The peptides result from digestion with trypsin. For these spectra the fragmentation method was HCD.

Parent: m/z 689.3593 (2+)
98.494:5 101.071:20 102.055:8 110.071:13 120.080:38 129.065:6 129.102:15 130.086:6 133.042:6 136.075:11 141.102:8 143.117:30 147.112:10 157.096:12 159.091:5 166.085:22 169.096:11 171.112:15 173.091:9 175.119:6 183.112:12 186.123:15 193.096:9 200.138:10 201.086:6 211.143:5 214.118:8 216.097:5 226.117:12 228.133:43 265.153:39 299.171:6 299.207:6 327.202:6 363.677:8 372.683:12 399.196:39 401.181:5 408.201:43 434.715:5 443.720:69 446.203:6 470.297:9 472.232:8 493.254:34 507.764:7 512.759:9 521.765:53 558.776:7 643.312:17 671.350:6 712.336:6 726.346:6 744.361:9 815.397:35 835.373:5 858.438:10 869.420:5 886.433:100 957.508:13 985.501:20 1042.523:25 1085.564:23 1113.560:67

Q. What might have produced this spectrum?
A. RGTGGVDTAAVGAVF, probability 0.99

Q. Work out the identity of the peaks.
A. GA-CO internal (101.07) | imm. F (120.08) | GA internal (129.07) | GV-CO internal (129.10) | AV-CO internal (143.12) | GV internal (157.10) | y(1) (166.09) | AV internal (171.11) | TA internal (173.09) | GGV internal (214.12) | GTG internal (216.10) | AVG internal (228.13) | y(2) (265.15) | AAVG internal (299.17) | VGAV internal (327.20) | b(8)-H2O^2+ (363.68) | b(8)^2+ (372.68) | b(9)-H2O^2+ (399.20) | b(9)^2+ (408.20) | b(10)-H2O^2+ (434.72) | b(10)^2+ (443.72) | b(11)^2+ (493.25) | b(12)-H2O^2+ (512.76) | b(12)^2+ (521.77) | b(7) (643.31) | b(8)-H2O (726.35) | b(8) (744.36) | b(9) (815.40) | a(10) (858.44) | b(10) (886.43) | a(11) (957.51) | b(11) (985.50) | b(12) (1042.52) | a(13) (1085.56) | b(13) (1113.56)

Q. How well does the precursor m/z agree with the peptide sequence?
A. The theoretical value, m/z 689.3597, yields a relative error of -0.6 ppm.